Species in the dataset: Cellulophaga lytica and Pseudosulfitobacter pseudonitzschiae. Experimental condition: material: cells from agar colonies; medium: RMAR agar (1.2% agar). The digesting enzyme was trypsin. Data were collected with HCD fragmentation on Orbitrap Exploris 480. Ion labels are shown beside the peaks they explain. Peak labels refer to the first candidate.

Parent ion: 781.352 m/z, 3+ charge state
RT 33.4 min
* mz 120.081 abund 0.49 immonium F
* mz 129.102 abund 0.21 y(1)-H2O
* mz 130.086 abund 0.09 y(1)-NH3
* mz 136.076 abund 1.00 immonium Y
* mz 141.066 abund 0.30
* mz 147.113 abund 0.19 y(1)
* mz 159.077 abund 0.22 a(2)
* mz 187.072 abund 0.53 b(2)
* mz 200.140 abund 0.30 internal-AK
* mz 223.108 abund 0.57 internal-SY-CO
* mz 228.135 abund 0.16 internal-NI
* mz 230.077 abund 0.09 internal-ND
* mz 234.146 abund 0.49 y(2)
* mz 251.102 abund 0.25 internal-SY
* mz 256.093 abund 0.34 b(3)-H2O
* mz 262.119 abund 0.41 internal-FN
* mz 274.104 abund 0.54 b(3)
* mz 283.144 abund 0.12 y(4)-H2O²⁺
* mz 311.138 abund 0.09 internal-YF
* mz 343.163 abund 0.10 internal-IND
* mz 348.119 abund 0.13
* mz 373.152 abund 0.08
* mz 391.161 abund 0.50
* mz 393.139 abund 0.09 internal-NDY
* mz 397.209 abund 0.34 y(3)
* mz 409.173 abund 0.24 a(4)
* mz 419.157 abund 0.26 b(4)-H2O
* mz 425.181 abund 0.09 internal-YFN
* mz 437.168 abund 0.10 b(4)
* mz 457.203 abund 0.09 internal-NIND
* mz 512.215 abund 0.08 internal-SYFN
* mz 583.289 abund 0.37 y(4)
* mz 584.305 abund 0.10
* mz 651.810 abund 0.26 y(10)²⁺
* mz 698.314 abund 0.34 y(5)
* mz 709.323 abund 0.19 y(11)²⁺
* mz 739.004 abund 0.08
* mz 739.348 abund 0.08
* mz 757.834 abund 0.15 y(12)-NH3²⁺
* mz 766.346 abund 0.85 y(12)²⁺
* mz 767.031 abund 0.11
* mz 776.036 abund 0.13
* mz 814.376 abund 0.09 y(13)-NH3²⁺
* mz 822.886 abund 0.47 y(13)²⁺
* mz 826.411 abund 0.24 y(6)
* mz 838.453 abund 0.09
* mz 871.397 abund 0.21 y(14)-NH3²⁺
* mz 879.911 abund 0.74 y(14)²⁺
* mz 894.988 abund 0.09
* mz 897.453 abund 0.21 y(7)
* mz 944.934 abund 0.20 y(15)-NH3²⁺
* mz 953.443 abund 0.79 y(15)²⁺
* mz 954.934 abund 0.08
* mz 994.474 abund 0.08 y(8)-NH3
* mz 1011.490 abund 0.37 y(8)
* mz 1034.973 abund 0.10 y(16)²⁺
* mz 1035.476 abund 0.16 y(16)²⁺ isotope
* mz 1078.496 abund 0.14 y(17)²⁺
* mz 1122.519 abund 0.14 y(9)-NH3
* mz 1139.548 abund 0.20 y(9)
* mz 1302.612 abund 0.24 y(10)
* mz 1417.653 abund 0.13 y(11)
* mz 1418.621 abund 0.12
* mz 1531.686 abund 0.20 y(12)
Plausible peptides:
#1 ADSYFNINDYQNAKDWYSK, probability 0.99
Modified residues: none | Elemental formula: C106H144N26O35 | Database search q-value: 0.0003 | Species: Cellulophaga lytica | Residues whose order the peaks leave open: A1-D2